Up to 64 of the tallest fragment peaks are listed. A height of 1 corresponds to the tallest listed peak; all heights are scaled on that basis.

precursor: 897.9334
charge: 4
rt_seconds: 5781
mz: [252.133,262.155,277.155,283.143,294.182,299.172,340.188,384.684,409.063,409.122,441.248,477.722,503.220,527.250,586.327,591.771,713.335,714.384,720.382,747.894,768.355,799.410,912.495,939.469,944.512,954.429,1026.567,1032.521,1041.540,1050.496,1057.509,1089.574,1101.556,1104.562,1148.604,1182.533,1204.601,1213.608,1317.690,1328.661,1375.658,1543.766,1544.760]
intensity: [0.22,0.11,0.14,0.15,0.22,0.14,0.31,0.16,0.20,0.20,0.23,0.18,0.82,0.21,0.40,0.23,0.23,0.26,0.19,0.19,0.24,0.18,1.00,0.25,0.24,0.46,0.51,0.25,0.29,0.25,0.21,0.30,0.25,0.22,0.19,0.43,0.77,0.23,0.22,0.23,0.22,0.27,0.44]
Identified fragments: y2 +FK 294.182 | y3 +F 441.248 | y7 912.495 | y8 +E 1041.540 | y9 +Y 1204.601 | y10 +I 1317.690 | y12 +PE 1543.766 | y22²⁺ 1375.658 | b5 503.220 | b8 +PPA 768.355 | b8²⁺ 384.684 | b10 +AD 954.429 | b10²⁺ 477.722 | b11²⁺ +V 527.250 | b12 +E 1182.533 | b12²⁺ 591.771 | y2-NH3 277.155 | PEI internal 340.188 | y12 iso1 1544.760
Proposed peptide: SRGSDPPAADVEIEYVTEEPEIYEPNFIFFK
ID confidence: 90%
Not ruled out: n/a
Modified residues: none
Molecular formula: C165H238N36O54
Theoretical neutral mass: 3587.6984 Da
Precursor error: +1.7 ppm
Cleavages seen: 13 of 30
Protein match: Splicing factor 3B subunit 2 (Sf3b2, Q3UJB0)
Observed mass: 3587.704 Da
Residues whose order the peaks leave open: S1-D5, P6-A8, I13-E19, P20-E21, P25-I28, F30-K31

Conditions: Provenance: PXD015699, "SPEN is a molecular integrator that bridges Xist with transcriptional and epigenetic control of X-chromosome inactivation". The sample is from Mus musculus. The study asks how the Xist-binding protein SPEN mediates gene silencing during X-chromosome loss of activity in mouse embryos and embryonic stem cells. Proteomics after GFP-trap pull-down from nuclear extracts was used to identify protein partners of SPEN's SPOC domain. Recorded for this sample: material: nuclear extract; extract: GFP-trap immunoprecipitate. Enzyme: trypsin. Instrument = Q Exactive HF-X; fragmentation = HCD.